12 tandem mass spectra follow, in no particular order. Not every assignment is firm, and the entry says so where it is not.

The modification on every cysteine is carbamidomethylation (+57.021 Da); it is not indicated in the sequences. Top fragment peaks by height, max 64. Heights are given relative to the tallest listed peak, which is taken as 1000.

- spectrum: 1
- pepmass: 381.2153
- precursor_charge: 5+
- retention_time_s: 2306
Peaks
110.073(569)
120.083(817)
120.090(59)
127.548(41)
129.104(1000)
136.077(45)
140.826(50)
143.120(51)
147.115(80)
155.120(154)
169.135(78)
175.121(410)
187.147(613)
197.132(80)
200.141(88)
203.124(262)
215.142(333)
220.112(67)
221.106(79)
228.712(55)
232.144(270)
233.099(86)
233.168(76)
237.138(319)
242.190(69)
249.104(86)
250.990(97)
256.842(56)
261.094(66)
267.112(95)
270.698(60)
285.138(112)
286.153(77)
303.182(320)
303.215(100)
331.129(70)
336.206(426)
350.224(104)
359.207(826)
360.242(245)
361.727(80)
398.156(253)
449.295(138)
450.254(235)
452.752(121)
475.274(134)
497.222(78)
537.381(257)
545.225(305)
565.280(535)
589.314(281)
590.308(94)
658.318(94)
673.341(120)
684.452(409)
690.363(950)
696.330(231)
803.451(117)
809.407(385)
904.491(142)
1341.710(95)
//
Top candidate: (+42.01)-RSTGKANKITITNDKGR, 0.90
Ion assignments:
ion	m/z
y1	175.121
y2	232.144
b2	286.153
TND internal	331.129
a3	359.207
y3	360.242
y8^2+	452.752
y4	475.274
y5	589.314
y6-NH3	673.341
y6	690.363
y7	803.451
y8	904.491

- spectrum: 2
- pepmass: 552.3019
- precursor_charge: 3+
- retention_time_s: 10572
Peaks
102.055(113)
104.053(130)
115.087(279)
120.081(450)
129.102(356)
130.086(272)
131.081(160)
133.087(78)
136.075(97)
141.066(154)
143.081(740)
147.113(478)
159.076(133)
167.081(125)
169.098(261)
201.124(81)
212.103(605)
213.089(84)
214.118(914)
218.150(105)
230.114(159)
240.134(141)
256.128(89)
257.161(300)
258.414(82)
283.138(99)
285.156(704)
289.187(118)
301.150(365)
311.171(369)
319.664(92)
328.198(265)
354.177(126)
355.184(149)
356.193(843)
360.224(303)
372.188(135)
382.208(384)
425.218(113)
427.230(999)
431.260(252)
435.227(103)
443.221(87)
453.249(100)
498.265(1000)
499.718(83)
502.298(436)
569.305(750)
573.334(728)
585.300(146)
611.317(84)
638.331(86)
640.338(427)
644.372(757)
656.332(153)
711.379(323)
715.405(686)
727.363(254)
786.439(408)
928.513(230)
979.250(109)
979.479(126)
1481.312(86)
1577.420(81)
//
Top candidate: (+43.01)-VSAAAAAAAAAAAAARQAK, 0.90
Ion assignments:
ion	m/z
a1	115.087
y1-H2O	129.102
y1-NH3	130.086
b1	143.081
y1	147.113
y2-NH3	201.124
b2-H2O	212.103
AAA internal	214.118
y2	218.150
b2	230.114
b3-H2O	283.138
AAAA internal	285.156
b3	301.150
y3-H2O	328.198
b4-H2O	354.177
b4	372.188
b5-H2O	425.218
b5	443.221
b7	585.300
b8-H2O	638.331
y6	644.372
b8	656.332
b9	727.363

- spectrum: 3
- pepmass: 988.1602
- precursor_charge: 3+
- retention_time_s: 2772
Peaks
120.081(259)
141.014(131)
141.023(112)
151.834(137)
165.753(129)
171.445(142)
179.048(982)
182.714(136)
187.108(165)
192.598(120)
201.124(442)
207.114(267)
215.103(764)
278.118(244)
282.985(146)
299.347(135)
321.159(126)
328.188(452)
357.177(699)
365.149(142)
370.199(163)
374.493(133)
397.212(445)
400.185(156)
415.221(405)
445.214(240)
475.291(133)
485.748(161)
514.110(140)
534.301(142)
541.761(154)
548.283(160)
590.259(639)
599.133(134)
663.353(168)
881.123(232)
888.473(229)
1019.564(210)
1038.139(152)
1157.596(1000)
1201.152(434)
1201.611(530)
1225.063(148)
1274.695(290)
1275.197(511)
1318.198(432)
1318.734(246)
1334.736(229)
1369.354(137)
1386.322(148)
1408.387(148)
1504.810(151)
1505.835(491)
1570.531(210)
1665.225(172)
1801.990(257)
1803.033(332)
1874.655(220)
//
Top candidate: VDLSFSPSQSLPASHAHLRVTAAPQSVC, 0.90
Ion assignments:
ion	m/z
imm F	120.081
y1	179.048
a2	187.108
b2	215.103
y2	278.118
b3	328.188
y3	365.149
b4-H2O	397.212
SPSQ internal	400.185
b4	415.221
y5	590.259
y22^2+	1157.596

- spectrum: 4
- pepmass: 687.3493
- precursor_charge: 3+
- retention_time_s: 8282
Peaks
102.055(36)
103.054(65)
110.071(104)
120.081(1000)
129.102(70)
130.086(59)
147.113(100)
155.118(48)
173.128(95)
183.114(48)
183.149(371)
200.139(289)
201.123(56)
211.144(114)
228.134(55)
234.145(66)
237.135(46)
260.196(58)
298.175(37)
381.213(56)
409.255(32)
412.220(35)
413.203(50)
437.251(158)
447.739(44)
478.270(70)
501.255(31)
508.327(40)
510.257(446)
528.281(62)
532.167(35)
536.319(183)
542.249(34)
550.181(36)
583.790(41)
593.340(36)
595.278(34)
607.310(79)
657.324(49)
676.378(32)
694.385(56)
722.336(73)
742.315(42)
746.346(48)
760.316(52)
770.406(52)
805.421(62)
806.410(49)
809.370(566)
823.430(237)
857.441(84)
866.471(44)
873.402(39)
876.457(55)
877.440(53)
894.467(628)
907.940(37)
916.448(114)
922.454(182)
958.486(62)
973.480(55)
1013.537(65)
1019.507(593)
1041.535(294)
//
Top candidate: SLVHVGTEAFPISDESMIK, 0.99
Ion assignments:
ion	m/z
imm E	102.055
imm H	110.071
imm F	120.081
y1-H2O	129.102
y1-NH3	130.086
y1	147.113
a2	173.128
b2-H2O	183.114
PI-CO internal	183.149
b2	201.123
PI internal	211.144
VH internal	237.135
y2	260.196
PIS internal	298.175
a4	409.255
b8^2+	412.220
PISD internal	413.203
b4	437.251
b9^2+	447.739
y4	478.270
y9-H2O^2+	501.255
a5	508.327
y9^2+	510.257
b5	536.319
y10^2+	583.790
b6	593.340
y5	607.310
b7-H2O	676.378
b7	694.385
y6	722.336
b8-H2O	805.421
y7	809.370
b8	823.430
a9	866.471
b9-H2O	876.457
b9	894.467
y8	922.454
a10	1013.537
y9	1019.507
b10	1041.535

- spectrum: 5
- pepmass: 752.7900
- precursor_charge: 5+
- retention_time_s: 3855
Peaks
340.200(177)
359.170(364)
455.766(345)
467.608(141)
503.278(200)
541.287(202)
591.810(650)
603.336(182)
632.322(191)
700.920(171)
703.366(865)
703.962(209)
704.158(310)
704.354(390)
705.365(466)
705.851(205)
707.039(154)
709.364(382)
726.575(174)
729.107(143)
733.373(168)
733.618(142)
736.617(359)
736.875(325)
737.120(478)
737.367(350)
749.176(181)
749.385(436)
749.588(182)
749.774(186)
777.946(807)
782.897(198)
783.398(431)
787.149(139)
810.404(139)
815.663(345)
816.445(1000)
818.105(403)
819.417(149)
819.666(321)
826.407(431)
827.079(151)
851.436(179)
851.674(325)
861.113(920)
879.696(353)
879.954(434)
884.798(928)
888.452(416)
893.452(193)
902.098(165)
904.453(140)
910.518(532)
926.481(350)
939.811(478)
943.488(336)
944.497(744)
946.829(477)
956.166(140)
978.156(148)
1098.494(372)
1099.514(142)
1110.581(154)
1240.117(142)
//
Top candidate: MLLEKDVNPGGKEETPGQRPAVTETHQLAELNEK with an M+1 precursor, 0.90
Ion assignments:
ion	m/z
b3-H2O	340.200
y4	503.278
y9^2+	541.287
y10^2+	591.810
y5	632.322
y6	703.366
precursor-NH3^5+	749.176
y14-H2O^2+	782.897
y21^3+	783.398
y7	816.445
y22^3+	826.407
b25^3+	893.452
b8	943.488
y8	944.497

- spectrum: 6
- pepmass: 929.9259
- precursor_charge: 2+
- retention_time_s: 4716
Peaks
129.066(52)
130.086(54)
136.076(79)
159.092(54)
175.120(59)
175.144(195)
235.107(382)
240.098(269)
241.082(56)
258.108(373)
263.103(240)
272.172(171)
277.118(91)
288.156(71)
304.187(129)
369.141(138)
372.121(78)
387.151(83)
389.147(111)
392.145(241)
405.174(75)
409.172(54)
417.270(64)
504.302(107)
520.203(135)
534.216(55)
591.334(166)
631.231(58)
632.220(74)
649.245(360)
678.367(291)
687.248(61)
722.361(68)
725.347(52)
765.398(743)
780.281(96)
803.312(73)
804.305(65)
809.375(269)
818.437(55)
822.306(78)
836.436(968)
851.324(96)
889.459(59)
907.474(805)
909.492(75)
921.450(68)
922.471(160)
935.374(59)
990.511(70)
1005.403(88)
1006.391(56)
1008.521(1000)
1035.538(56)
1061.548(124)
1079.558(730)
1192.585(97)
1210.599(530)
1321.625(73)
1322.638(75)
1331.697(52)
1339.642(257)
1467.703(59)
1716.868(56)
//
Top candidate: DFEQEMATVASSSSLEK, 0.60; else DFEQEMATAVSSSSLEK, 0.30
These differ by one swap of neighbours.
Ion assignments (top candidate):
ion	m/z
y1-NH3	130.086
a2	235.107
EQ-H2O internal	240.098
EQ internal	258.108
b2	263.103
FE internal	277.118
SSL internal	288.156
EQE-H2O internal	369.141
EQE internal	387.151
QEM internal	389.147
b3	392.145
FEQ internal	405.174
b4	520.203
FEQE internal	534.216
b5-H2O	631.231
b5-NH3	632.220
b5	649.245
y14-H2O^2+	725.347
b6	780.281
b7	851.324
y9-H2O	889.459
y9	907.474
y10-H2O	990.511
y10	1008.521
y11-H2O	1061.548
y11	1079.558
y12-H2O	1192.585
y12	1210.599
y13-H2O	1321.625
y13-H2O isotope	1322.638
y13	1339.642
y14	1467.703

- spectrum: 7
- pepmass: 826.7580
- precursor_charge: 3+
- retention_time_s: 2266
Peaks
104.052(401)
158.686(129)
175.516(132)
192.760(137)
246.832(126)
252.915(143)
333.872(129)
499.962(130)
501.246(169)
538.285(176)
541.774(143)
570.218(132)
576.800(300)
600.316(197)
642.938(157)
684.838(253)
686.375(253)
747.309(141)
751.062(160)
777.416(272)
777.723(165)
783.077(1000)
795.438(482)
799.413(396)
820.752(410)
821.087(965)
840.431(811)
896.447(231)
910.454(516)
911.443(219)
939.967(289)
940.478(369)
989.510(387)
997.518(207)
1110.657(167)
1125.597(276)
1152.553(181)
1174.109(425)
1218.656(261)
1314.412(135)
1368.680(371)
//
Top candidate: MPSGKVAQPTITDNKDGTVTVRY, 0.90
Ion assignments:
ion	m/z
imm M	104.052
b5	501.246
y10^2+	576.800
b6	600.316
y12^2+	684.838
y7-H2O	777.416
y22^3+	783.077
y7	795.438
b8	799.413
precursor-H2O^3+	820.752
precursor-NH3^3+	821.087
y15^2+	840.431
y8	910.454
y17^2+	939.967
y18^2+	989.510
b10	997.518
y21^2+	1125.597
y22^2+	1174.109
y12	1368.680

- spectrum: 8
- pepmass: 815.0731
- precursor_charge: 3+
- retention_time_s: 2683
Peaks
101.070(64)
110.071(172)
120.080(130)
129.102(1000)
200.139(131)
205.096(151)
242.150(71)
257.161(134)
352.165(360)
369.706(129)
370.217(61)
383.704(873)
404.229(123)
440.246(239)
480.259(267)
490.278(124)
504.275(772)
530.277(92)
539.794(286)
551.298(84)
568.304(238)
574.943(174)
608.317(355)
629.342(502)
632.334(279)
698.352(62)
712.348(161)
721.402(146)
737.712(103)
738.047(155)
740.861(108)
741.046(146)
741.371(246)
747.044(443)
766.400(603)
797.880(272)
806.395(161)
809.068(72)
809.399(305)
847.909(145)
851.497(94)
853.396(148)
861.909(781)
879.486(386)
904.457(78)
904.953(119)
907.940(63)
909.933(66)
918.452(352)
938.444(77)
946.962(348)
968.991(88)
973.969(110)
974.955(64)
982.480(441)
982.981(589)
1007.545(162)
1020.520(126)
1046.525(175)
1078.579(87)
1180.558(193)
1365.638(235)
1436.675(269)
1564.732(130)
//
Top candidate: MREIVHLQAGQCGNQIGAKFW, 0.50; else MREIVHIQAGQCGNQIGAKFW, 0.50
Leucine and isoleucine cannot be told apart here.
Ion assignments (top candidate):
ion	m/z
imm Q	101.070
imm H	110.071
imm F	120.080
AK internal	200.139
y1	205.096
LQ internal	242.150
GAK internal	257.161
y2	352.165
b6^2+	383.704
GAKF internal	404.229
b7^2+	440.246
y3	480.259
b8^2+	504.275
b4	530.277
b9^2+	539.794
y4	551.298
b10^2+	568.304
y5	608.317
b5	629.342
b11^2+	632.334
b12^2+	712.348
y6	721.402
b13^2+	740.861
b6	766.400
b14^2+	797.880
precursor-H2O^3+	809.068
precursor-NH3^3+	809.399
b15-NH3^2+	853.396
b15^2+	861.909
b7	879.486
y16^2+	907.940
b16-NH3^2+	909.933
b16^2+	918.452
b17-NH3^2+	938.444
b17^2+	946.962
b18-NH3^2+	973.969
b18^2+	982.480
b18^2+ isotope	982.981
b8	1007.545
y9	1020.520
b19^2+	1046.525
b9	1078.579
y10	1180.558
y12	1365.638
y13	1436.675
y14	1564.732

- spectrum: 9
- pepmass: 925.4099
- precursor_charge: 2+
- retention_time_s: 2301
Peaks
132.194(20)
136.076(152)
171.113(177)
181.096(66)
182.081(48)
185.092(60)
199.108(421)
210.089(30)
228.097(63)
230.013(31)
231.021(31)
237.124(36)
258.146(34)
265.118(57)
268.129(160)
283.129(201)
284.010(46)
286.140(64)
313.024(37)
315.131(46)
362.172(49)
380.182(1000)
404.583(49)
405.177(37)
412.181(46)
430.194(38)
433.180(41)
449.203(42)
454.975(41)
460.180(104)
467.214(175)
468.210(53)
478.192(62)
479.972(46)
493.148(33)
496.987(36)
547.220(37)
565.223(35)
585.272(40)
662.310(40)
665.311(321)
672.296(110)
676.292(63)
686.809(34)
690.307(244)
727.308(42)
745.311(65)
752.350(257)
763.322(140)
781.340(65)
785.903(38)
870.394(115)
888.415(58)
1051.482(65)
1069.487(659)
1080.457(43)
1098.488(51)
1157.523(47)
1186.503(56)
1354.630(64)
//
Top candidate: GSTYSPTSPGYSPTSPTY, 0.90
Ion assignments:
ion	m/z
imm Y	136.076
PT-CO internal	171.113
PT-H2O internal	181.096
y1	182.081
SP internal	185.092
PT internal	199.108
b3-H2O	228.097
y2-H2O	265.118
SPT-H2O internal	268.129
y2	283.129
SPT internal	286.140
y3-H2O	362.172
y3	380.182
SPGY internal	405.177
y4-H2O	449.203
y4	467.214
b5-H2O	478.192
y6	665.311
b7-H2O	676.292
y7	752.350
b8-H2O	763.322
b8	781.340
y10-H2O	1051.482
y10	1069.487
b11-H2O	1080.457
b11	1098.488
y13	1354.630

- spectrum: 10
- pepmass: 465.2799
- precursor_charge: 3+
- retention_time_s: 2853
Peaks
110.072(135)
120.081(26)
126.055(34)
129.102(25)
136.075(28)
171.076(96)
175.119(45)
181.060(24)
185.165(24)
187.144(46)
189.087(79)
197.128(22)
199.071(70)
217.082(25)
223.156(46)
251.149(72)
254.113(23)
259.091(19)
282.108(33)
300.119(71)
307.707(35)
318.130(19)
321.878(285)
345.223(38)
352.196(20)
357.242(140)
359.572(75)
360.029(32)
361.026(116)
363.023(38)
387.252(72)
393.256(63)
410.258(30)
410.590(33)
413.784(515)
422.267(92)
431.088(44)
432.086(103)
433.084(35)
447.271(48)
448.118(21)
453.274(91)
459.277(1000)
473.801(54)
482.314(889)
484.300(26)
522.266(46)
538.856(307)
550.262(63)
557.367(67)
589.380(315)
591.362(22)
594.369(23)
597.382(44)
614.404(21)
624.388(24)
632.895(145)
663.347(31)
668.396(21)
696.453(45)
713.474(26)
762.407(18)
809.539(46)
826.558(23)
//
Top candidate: ESTLHLVLRLRG, 0.99
Ion assignments:
ion	m/z
imm H	110.072
a2	189.087
b2-H2O	199.071
b2	217.082
LH-CO internal	223.156
LH internal	251.149
b3-H2O	300.119
y5^2+	307.707
b3	318.130
y3	345.223
TLH internal	352.196
y6^2+	357.242
y9^3+	359.572
y10^3+	393.256
y7^2+	413.784
y11^3+	422.267
precursor-H2O^3+	459.277
y8-NH3^2+	473.801
y8^2+	482.314
y4-NH3	484.300
y9^2+	538.856
b5-H2O	550.262
y10^2+	589.380
y5-NH3	597.382
y5	614.404
y11-NH3^2+	624.388
y11^2+	632.895
b6-H2O	663.347
y6-NH3	696.453
y6	713.474
b7-H2O	762.407
y7-NH3	809.539
y7	826.558

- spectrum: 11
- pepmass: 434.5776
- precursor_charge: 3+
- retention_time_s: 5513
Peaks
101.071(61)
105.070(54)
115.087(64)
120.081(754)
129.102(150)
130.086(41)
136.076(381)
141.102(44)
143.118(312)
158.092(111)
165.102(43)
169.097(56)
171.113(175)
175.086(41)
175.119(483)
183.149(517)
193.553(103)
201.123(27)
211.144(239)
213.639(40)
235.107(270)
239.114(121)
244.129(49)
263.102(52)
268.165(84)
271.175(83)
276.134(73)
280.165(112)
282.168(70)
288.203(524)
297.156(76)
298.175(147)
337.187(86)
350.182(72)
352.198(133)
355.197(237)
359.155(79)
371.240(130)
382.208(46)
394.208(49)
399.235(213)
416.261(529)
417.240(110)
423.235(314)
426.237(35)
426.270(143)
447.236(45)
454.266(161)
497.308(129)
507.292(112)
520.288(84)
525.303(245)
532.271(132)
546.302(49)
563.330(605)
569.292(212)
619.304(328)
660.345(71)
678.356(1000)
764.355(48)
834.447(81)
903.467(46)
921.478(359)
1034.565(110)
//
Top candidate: VAPLSGVDFQLR, 0.99
Ion assignments:
ion	m/z
imm Q	101.071
imm F	120.081
AP-CO internal	141.102
a2	143.118
y1-NH3	158.092
AP internal	169.097
b2	171.113
y1	175.119
PL-CO internal	183.149
LS internal	201.123
PL internal	211.144
DF-CO internal	235.107
SGV internal	244.129
DF internal	263.102
b3	268.165
y2-NH3	271.175
FQ internal	276.134
PLS-H2O internal	280.165
y4^2+	282.168
y2	288.203
PLS internal	298.175
PLSG internal	355.197
SGVD internal	359.155
y3-NH3	399.235
y3	416.261
PLSGV internal	454.266
a6	497.308
b6-H2O	507.292
b6	525.303
y4-NH3	546.302
y4	563.330
PLSGVD internal	569.292
y5-H2O	660.345
y5	678.356
y7	834.447
y8-H2O	903.467
y8	921.478
y9	1034.565

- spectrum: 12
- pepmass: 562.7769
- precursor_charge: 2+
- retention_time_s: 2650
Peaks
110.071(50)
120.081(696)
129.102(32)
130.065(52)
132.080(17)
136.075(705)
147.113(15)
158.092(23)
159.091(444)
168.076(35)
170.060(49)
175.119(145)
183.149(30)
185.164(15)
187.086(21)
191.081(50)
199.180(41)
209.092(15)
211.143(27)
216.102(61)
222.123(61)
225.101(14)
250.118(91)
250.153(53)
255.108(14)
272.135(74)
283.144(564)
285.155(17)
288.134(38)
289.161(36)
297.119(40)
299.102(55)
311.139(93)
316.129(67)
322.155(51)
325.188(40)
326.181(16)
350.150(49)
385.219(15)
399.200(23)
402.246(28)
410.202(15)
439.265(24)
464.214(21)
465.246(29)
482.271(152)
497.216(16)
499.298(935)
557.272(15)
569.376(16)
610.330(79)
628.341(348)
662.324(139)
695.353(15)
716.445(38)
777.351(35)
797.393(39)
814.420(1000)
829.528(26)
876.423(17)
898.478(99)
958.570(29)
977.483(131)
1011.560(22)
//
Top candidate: FYWEPLNR, 0.99
Ion assignments:
ion	m/z
imm F	120.081
imm Y	136.075
y1-NH3	158.092
imm W	159.091
y1	175.119
PL-CO internal	183.149
PL internal	211.143
y4^2+	250.153
y2-NH3	272.135
a2	283.144
WE-CO internal	288.134
y2	289.161
b2	311.139
WE internal	316.129
YW-CO internal	322.155
PLN internal	325.188
YW internal	350.150
y3-NH3	385.219
y6-NH3^2+	399.200
y3	402.246
y4-NH3	482.271
b3	497.216
y4	499.298
y5-H2O	610.330
y5	628.341
y6-NH3	797.393
y6	814.420
y7	977.483

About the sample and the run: Species of origin: Homo sapiens. Fragmented by HCD.